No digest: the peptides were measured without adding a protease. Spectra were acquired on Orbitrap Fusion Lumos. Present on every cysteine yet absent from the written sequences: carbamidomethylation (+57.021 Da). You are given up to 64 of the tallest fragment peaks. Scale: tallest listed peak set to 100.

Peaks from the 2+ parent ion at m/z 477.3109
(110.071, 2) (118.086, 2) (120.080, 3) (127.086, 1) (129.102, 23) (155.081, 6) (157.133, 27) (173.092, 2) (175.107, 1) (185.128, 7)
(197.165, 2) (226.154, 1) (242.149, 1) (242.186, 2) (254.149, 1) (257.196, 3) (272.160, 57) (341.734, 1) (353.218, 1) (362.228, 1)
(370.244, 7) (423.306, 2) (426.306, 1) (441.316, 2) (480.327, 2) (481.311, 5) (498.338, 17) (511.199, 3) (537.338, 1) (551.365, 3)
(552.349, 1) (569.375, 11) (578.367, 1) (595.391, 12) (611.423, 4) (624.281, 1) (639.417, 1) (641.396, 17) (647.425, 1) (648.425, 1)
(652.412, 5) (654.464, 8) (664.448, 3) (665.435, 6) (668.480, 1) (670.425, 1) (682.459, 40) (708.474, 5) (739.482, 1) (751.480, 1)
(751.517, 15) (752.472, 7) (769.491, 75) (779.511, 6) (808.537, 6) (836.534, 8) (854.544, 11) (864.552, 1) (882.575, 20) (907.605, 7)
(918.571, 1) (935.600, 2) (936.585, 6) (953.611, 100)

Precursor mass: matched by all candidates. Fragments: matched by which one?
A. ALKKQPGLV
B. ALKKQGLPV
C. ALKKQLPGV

Choice C, ALKKQLPGV.

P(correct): 99%
Annotated peaks:
- 118.09: y1 +V
- 175.11: y2 +G
- 272.16: y3 +P
- 641.40: y6 +KQL
- 769.49: y7 +K
- 882.58: y8 +L
- 185.13: b2 +AL
- 441.32: b4 +KK
- 569.38: b5 +Q
- 682.46: b6 +L
- 341.73: b6^2
- 779.51: b7 +P
- 836.53: b8 +G
- 254.15: y3-18
- 423.31: b4-18
- 551.37: b5-18
- 552.35: b5-17
- 664.45: b6-18
- 665.44: b6-17
- 157.13: a2
- 654.46: a6
- 751.52: a7
- 808.54: a8
- 953.61: precursor
- 127.09: internal-PG-28
- 155.08: internal-PG
- 242.15: internal-QL
- 242.19: internal-LK
- 257.20: internal-KK
- 370.24: internal-KQL
- 498.34: internal-LKKQ